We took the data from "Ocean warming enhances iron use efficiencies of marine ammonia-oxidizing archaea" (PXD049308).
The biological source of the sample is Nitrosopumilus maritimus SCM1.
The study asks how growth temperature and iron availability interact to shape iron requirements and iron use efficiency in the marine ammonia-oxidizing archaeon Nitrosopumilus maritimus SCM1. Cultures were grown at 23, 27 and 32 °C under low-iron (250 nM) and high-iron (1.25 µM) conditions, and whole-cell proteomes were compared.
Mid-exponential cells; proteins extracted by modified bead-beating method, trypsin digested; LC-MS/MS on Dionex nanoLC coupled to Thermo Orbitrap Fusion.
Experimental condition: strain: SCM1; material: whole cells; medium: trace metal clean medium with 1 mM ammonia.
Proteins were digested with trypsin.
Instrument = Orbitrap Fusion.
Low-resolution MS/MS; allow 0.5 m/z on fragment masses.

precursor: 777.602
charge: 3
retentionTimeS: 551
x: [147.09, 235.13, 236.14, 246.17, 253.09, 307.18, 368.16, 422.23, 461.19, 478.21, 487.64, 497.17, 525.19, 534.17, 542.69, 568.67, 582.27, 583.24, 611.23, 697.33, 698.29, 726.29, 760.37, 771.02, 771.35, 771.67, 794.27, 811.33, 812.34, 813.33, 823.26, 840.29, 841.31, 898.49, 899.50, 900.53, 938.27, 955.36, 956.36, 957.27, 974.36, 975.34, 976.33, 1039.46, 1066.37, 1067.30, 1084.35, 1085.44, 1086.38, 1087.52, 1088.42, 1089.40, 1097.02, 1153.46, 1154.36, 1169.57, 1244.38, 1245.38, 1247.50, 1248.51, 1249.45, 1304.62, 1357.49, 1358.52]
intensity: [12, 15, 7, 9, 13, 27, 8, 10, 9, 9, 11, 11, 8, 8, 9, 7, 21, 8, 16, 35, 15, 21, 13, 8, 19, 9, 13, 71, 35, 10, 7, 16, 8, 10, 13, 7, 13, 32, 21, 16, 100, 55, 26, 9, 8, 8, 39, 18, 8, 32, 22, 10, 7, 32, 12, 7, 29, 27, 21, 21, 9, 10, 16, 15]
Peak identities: [(147.09, "y1 +K"), (307.18, "y2 +C[Carbamidomethyl]"), (422.23, "y3 +D"), (582.27, "y4 +C[Carbamidomethyl]"), (697.33, "y5 +D"), (811.33, "y6 +N"), (974.36, "y7 +Y"), (487.64, "y7++"), (1087.52, "y8 +L"), (1247.50, "y9 +C[Carbamidomethyl]"), (253.09, "b2 +DH"), (368.16, "b3 +D"), (497.17, "b4 +E"), (611.23, "b5 +N"), (726.29, "b6 +D"), (840.29, "b7 +N"), (478.21, "b8++ +D"), (1084.35, "b9 +E"), (542.69, "b9++"), (1244.38, "b10 +C[Carbamidomethyl]"), (1357.49, "b11 +L"), (235.13, "b2-H2O"), (823.26, "b7-NH3"), (938.27, "b8-NH3"), (1066.37, "b9-H2O"), (794.27, "y6-NH3 or y12-H2O++"), (955.36, "b8 or b15++"), (771.67, "parent-H2O+++"), (812.34, "y6 isotope"), (841.31, "b7 isotope"), (975.34, "y7 isotope"), (1085.44, "b9 isotope"), (1088.42, "y8 isotope"), (1245.38, "b10 isotope"), (1248.51, "y9 isotope"), (1358.52, "b11 isotope")]
Peptide: DHDENDNDEC[Carbamidomethyl]LYNDC[Carbamidomethyl]DC[Carbamidomethyl]K (firm)
Mods: carbamidomethylation on C10, carbamidomethylation on C15 and carbamidomethylation on C17
Chemical formula: C88H127N27O42S3
Backbone bonds with an ion: 16 of 17
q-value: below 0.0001
From protein: Uncharacterized protein (Nmar_1445, A9A3S9)
Position in protein: 128-145
Measured neutral mass: 2329.784 Da
Order not shown by the fragments: D1-H2